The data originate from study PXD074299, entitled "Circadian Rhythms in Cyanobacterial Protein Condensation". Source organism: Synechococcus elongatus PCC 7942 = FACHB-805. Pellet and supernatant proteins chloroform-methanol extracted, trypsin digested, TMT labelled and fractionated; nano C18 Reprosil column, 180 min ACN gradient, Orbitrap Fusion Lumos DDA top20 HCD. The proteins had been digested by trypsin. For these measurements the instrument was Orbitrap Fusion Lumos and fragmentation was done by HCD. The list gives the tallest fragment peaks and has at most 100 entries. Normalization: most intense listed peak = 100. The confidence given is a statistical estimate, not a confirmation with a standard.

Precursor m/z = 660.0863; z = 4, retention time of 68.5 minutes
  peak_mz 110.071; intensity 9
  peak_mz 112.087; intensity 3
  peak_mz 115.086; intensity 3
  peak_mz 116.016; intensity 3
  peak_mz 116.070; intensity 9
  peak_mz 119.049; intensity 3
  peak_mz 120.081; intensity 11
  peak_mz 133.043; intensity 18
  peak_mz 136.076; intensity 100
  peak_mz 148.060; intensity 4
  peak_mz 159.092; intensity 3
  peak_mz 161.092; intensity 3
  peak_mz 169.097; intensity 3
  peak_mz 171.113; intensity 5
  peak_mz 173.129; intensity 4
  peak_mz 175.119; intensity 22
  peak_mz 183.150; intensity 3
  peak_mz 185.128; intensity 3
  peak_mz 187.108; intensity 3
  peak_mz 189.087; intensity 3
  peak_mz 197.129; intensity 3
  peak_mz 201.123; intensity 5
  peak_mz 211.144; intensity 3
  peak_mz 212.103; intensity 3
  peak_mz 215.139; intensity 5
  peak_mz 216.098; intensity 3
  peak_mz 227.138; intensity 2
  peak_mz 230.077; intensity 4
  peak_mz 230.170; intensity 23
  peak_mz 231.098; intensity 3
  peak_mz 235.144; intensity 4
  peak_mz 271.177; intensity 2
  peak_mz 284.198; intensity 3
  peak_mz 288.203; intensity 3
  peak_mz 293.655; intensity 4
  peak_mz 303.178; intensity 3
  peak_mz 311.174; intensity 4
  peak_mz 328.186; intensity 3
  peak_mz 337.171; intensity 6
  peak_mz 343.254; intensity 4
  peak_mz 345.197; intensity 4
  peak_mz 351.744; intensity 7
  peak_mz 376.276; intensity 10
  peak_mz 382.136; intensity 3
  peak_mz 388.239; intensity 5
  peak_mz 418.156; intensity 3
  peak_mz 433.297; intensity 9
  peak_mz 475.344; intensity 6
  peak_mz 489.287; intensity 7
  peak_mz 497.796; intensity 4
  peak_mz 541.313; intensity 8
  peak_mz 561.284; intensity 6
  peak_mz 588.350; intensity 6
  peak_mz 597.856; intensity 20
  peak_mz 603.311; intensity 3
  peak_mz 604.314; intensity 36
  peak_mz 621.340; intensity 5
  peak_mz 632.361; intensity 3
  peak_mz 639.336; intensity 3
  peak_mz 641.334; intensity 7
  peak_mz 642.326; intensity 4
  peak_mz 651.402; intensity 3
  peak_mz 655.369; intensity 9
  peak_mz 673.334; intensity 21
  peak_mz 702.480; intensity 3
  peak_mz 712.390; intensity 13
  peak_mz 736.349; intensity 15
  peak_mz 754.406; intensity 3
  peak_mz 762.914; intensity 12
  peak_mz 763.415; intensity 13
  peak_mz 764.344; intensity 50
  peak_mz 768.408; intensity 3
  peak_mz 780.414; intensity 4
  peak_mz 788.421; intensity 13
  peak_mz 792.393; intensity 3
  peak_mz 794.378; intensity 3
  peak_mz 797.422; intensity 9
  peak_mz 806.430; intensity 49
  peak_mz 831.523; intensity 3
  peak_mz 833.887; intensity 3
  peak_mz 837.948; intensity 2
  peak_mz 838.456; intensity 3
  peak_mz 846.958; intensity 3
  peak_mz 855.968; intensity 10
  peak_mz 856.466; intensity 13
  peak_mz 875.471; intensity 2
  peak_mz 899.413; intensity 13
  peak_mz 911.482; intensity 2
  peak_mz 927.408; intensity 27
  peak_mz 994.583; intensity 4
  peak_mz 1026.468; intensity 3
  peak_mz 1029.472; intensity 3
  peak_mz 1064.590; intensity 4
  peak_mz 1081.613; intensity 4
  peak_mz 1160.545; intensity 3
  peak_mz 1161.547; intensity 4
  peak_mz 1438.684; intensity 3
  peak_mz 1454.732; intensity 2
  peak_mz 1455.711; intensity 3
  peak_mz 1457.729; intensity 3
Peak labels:
175.119,y_1 +R
702.480,y_4 +GLK(+229.16)
351.744,y_4²⁺
831.523,y_5 +E
994.583,y_6 +Y
497.796,y_6²⁺
1081.613,y_7 +S
541.313,y_7²⁺
597.856,y_8²⁺ +L
655.369,y_9²⁺ +D
712.390,y_10²⁺ +N
762.914,y_11²⁺ +T
806.430,y_12²⁺ +S
855.968,y_13²⁺ +V
388.239,b_2 +(+229.16)-GT
489.287,b_3 +T
604.314,b_4 +D
764.344,b_5 +C(+57.02)
927.408,b_6 +Y
1026.468,b_7 +V
1064.590,y_7-NH3
754.406,y_11-NH3²⁺
797.422,y_12-H2O²⁺
846.958,y_13-H2O²⁺
736.349,a_5
899.413,a_6
161.092,ST-CO internal
169.097,VS-H2O internal
171.113,GL internal
173.129,LS-CO internal
187.108,VS internal
189.087,ST internal
201.123,LS internal
216.098,TN internal
230.077,ND internal
418.156,STND internal
112.087,imm. R-NH3
133.043,imm. C(cam)
136.076,imm. Y
230.170,intact tag
763.415,y_11²⁺ 13C
856.466,y_13²⁺ 13C
Proposed peptide: (+229.16)-GTTDC(+57.02)YVSTNDLSYEGLK(+229.16)R
Certainty: very high, 98%
Modified residues: a TMT 6/10/11-plex tag on the N-terminus, carbamidomethylation on C5 and a TMT 6/10/11-plex tag on K18 | Elemental formula: C107[13C]8H183N27[15N]2O39S | Calculated monoisotopic mass: 2636.3158 Da | Precursor mass error: +0.1 ppm | Bonds covered: 15 of 18 | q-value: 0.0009 | Species: Synechococcus elongatus | Order not fixed by the main ion series: G1-T2, G16-K18